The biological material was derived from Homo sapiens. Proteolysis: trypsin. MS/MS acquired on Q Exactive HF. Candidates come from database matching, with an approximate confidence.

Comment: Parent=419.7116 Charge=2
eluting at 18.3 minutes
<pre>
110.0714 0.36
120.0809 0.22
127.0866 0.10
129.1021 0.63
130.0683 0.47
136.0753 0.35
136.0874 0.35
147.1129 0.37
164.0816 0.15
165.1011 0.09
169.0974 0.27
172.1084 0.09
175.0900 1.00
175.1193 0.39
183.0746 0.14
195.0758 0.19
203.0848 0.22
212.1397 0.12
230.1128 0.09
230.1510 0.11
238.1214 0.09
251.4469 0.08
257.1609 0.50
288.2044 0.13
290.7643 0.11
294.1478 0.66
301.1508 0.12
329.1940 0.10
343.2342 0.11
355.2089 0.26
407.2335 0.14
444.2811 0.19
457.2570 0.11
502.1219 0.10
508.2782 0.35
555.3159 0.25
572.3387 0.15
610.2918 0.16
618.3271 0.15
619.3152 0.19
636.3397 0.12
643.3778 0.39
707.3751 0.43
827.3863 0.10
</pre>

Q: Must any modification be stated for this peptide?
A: Yes. On the peptide: oxidation on M6.

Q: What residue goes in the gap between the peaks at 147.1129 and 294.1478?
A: They sit 147.0349 apart, and that matches methionine (M) with oxidation (residue mass 147.0354).

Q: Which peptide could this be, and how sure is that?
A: MAQTIM[Oxidation]K
How sure: 99%
Next best: n/a

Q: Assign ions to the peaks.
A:
ion	m/z
y1	147.1129
y2	294.1478
y3	407.2335
y4	508.2782
y5	636.3397
y6	707.3751
b2	203.0848
y1-H2O	129.1021
y2-CH4SO	230.1510
y3-CH4SO	343.2342
y4-CH4SO	444.2811
y5-CH4SO	572.3387
y5-H2O	618.3271
y5-NH3	619.3152
y6-CH4SO	643.3778
a2	175.0900
internal AQT	301.1508

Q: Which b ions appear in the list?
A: b2.

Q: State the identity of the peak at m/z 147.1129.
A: Identity of m/z 147.1129: y1 - the last residue (K), charge 1+.

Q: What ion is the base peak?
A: The annotation at m/z 175.0900 is a2, which stands for the first 2 residues (MA), charge 1+, minus CO.

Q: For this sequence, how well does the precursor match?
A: Taking 419.7117 as the calculated m/z, the error equals -0.2 ppm.